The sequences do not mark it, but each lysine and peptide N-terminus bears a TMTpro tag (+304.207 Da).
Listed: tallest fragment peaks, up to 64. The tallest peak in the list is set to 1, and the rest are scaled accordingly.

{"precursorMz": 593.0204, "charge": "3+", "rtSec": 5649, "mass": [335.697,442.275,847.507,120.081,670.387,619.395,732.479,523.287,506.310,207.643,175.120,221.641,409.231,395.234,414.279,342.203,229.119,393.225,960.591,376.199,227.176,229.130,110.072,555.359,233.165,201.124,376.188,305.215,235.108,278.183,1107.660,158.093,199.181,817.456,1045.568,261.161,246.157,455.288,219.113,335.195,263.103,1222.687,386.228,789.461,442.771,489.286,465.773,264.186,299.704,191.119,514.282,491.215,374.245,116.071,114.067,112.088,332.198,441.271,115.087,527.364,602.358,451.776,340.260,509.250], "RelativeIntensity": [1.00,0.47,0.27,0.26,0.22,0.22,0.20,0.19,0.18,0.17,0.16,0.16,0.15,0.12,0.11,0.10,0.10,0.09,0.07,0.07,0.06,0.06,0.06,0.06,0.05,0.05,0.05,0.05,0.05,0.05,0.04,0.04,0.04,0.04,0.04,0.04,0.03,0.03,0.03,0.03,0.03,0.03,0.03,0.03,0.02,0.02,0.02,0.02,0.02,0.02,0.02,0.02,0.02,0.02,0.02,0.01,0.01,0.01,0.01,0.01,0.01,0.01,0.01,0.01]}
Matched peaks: y1 at 175.120; y2 at 246.157; y3 at 393.225; y4 at 506.310; y5 at 619.395; y6 at 732.479; y7 at 847.507; y8 at 960.591; y9 at 1107.660; y10 at 1222.687; b1 at 442.275; b1++ at 221.641; b2 at 555.359; b2++ at 278.183; b3 at 670.387; b3++ at 335.697; b4 at 817.456; b4++ at 409.231; b5++ at 465.773; b6 at 1045.568; b6++ at 523.287; y1-NH3 at 158.093; y2-NH3 at 229.130; y3-NH3 at 376.199; y4-NH3 at 489.286; b6-H2O++ at 514.282; a1 at 414.279; a2 at 527.364; a4 at 789.461; internal-FA-CO at 191.119; internal-IL-CO at 199.181; internal-LD-CO at 201.124; internal-FA at 219.113; internal-IL at 227.176; internal-LD at 229.119; internal-FL-CO at 233.165; internal-DF-CO at 235.108; internal-FL at 261.161; internal-DF at 263.103; internal-LFA at 332.198; internal-ILL at 340.260; internal-LDI at 342.203; internal-LLF at 374.245; internal-LDF at 376.188; internal-LDIL at 455.288; internal-DFLD at 491.215; immonium H at 110.072; immonium R-NH3 at 112.088; immonium F at 120.081; tag ion at 305.215
Top candidate: HLDFLDILLFAR
Assignment confidence: 0.99
Modified residues: only the fixed ones | Formula: C79[13C]7H134N18[15N]2O20 | Calculated mass: 1776.0259 Da | Error: +7.6 ppm | Bonds covered: 11 of 11 | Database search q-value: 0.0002 | Protein: Cytochrome P450 4A14 (Cyp4a14, O35728) | Observed mass: 1776.039 Da | Order not fixed by the main ion series: none

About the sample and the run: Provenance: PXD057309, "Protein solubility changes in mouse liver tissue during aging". The sample originates from Mus musculus. Conditions of this sample: run type: fraction series; material: liver; fraction: 22. The digestion used trypsin. Setup: Orbitrap Exploris 480, HCD.